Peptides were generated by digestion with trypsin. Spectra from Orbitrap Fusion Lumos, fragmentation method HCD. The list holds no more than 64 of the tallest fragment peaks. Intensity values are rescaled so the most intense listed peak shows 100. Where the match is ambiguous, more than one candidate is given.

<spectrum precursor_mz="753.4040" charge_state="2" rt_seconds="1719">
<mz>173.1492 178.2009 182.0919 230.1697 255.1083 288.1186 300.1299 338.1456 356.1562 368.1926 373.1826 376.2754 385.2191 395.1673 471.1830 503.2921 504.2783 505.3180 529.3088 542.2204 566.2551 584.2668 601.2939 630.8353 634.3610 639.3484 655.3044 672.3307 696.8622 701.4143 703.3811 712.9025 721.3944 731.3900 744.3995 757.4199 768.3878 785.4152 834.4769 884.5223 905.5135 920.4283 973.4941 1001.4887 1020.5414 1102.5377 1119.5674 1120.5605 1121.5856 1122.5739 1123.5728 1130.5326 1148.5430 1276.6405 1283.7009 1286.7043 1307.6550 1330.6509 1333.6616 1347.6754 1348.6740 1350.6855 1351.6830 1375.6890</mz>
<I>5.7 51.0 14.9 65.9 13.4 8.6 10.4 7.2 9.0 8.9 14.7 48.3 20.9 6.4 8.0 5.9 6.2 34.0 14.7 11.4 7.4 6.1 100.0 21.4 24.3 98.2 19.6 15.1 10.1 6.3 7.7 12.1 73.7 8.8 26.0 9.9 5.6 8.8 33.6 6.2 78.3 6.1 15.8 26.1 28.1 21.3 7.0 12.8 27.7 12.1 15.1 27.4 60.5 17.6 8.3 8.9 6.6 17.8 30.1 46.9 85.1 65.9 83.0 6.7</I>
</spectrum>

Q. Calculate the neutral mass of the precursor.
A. 1504.793 Da, calculated as (m/z − 1.00728) × 2.

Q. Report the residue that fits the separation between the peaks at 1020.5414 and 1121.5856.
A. Spacing 101.0442 -> threonine (T), residue mass 101.0477.

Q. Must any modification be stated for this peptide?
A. Yes, specifically a TMT 6/10/11-plex tag on K11.

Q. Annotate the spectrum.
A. [(230.1697, "cleaved tag"), (288.1186, "int. TDA"), (368.1926, "b3-NH3"), (373.1826, "int. DRT"), (376.2754, "y1"), (385.2191, "b3"), (505.3180, "y2"), (584.2668, "b5-NH3"), (601.2939, "b5"), (630.8353, "y9-NH3++"), (634.3610, "y3"), (639.3484, "y9++"), (655.3044, "b6-NH3"), (672.3307, "b6"), (696.8622, "y10++"), (703.3811, "y4-H2O"), (721.3944, "y4"), (744.3995, "p-H2O++"), (757.4199, "a7"), (768.3878, "b7-NH3"), (785.4152, "b7"), (834.4769, "y5"), (905.5135, "y6"), (973.4941, "a9"), (1001.4887, "b9"), (1020.5414, "y7"), (1102.5377, "a10"), (1121.5856, "y8"), (1130.5326, "b10"), (1375.6890, "y10-NH3")]

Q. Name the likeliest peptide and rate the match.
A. IDRTDAISEEK[+229.1629] (very high)

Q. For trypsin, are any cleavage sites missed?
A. n = 1; after R3.

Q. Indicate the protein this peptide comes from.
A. Small COPII coat GTPase SAR1A (Sar1a, P36536), residues 136 to 146.

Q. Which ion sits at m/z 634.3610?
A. That peak, m/z 634.3610, is y3: the last 3 residues (EEK), charge 1+.

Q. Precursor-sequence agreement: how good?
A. Theoretical m/z = 753.4041, thus error = -0.1 ppm.